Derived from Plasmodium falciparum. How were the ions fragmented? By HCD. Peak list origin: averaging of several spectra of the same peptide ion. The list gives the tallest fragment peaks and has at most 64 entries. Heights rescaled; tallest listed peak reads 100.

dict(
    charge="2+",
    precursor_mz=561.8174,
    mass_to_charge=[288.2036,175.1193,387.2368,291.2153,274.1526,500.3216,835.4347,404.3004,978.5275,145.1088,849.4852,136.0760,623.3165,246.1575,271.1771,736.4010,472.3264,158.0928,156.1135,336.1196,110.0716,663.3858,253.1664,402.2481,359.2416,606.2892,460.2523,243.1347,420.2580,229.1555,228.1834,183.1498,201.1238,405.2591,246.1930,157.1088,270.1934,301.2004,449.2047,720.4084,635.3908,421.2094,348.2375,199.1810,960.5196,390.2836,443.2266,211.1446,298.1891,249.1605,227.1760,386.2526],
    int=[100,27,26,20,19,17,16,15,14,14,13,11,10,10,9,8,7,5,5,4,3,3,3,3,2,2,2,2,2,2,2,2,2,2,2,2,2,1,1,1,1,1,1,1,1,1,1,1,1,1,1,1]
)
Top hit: [iTRAQ4plex]-ELIYGDIR - 0.99
Mods: an iTRAQ 4-plex tag on the N-terminus
Cleavages seen: 7 of 7
Order not shown by the fragments: none
Peaks accounted for: [(175.1193, "y1+"), (288.2036, "y2+"), (460.2523, "y4+"), (623.3165, "y5+"), (736.4010, "y6+"), (849.4852, "y7+"), (274.1526, "b1+"), (387.2368, "b2+"), (500.3216, "b3+"), (663.3858, "b4+"), (720.4084, "b5+"), (835.4347, "b6+"), (157.1088, "y1-H2O+"), (158.0928, "y1-NH3+"), (270.1934, "y2-H2O+"), (271.1771, "y2-NH3+"), (443.2266, "y4-NH3+"), (606.2892, "y5-NH3+"), (246.1575, "a1+"), (359.2416, "a2+"), (472.3264, "a3+"), (635.3908, "a4+"), (199.1810, "LI-CO internal"), (227.1760, "LI internal"), (336.1196, "YGD internal"), (449.2047, "IYGD internal"), (136.0760, "immonium Y"), (145.1088, "tag ion")]